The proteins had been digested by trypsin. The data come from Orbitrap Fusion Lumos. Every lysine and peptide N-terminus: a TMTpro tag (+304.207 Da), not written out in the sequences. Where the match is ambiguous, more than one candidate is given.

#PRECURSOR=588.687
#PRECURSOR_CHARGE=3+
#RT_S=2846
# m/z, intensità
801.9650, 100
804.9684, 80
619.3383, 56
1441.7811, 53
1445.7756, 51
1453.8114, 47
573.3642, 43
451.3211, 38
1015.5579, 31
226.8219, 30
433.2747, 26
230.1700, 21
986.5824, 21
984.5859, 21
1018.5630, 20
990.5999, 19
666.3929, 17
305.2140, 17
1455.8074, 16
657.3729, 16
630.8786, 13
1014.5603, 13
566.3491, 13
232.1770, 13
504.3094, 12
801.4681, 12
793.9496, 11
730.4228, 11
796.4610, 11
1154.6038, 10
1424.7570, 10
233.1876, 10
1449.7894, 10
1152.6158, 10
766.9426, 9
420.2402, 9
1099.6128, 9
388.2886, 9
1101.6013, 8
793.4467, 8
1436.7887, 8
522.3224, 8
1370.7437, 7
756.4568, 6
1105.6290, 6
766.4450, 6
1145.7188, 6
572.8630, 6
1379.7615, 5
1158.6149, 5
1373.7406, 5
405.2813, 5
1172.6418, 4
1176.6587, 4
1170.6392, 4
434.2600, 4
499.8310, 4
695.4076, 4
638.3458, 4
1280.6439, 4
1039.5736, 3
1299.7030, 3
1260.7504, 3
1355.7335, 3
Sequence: QAN(+0.98)FKDK
Confidence: secure, 99%
Elemental formula: C61[13C]21H133N13[15N]6O22
Calculated monoisotopic mass: 1763.0399 Da
Intensity explained: 27%
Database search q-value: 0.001
Residues whose order the peaks leave open: none
Peak identities: {"451.3211": "y1", "566.3491": "y2", "499.8310": "y3++", "1145.7188": "y4", "573.3642": "y4++", "1260.7504": "y5", "630.8786": "y5++", "666.3929": "y6++", "433.2747": "b1", "504.3094": "b2", "619.3383": "b3", "657.3729": "b6++", "405.2813": "a1", "695.4076": "internal N(+0.98)FK", "766.4450": "internal AN(+0.98)FK", "305.2140": "tag ion"}